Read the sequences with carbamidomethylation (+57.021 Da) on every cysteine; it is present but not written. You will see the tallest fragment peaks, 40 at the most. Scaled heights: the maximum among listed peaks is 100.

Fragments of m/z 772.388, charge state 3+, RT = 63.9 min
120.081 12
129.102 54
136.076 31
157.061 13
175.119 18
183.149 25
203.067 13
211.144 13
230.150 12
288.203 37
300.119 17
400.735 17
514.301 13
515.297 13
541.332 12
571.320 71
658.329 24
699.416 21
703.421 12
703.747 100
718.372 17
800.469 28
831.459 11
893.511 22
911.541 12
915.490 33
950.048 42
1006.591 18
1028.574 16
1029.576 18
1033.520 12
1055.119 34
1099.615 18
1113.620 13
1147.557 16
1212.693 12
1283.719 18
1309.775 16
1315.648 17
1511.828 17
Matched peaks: y1-18 = 129.10, y13(2+) = 658.33, y7 = 718.37, y8 = 831.46, y10 = 1033.52, y11 = 1147.56, y13 = 1315.65
Suggested sequence: ENCLILAVSPANSDLANSDALK
Confidence: 60%
Not ruled out: none
Neutral mass: 2314.142 Da

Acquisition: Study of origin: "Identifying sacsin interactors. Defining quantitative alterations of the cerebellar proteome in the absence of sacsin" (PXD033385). Organisms in this study: Homo sapiens and Mus musculus. Experimental condition: strain: C57BL/6; material: cerebellum; genotype: wild type; extract: whole tissue lysate (8 M urea); method: Orbitrap Exploris 480. Digestion of the proteins employed trypsin. Fragmentation mode: HCD.